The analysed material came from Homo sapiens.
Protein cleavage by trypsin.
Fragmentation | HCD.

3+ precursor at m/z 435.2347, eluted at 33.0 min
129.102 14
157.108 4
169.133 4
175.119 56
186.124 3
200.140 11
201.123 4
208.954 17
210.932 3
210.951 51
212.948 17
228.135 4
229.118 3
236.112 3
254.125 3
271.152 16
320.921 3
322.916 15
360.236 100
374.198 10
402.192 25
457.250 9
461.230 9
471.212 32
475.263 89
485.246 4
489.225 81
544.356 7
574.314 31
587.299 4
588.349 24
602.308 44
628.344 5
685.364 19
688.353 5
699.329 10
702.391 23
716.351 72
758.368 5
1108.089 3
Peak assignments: 157.108 = y(1)-H2O, 175.119 = y(1), 186.124 = internal GK, 200.140 = internal LN-CO, 201.123 = internal SL, 228.135 = internal LN, 229.118 = internal ID, 236.112 = b(4)-H2O²⁺, 254.125 = b(2)-NH3, 271.152 = b(2), 360.236 = y(3), 374.198 = a(3), 402.192 = b(3), 457.250 = y(4)-H2O, 461.230 = a(4), 471.212 = b(4)-H2O, 475.263 = y(4), 489.225 = b(4), 574.314 = a(5), 588.349 = y(5), 602.308 = b(5), 685.364 = y(6)-NH3, 688.353 = a(6), 699.329 = b(6)-NH3, 702.391 = y(6), 716.351 = b(6)
Peptide call: RNMSLNIDGKR, 0.99
Mods: none
Error: -0.3 ppm
Intensity explained: 82%
Backbone bonds with an ion: 8 of 10
Protein: GTP-binding protein Di-Ras1 (DIRAS1, O95057)
Protein positions: 171-181
Measured neutral mass: 1302.682 Da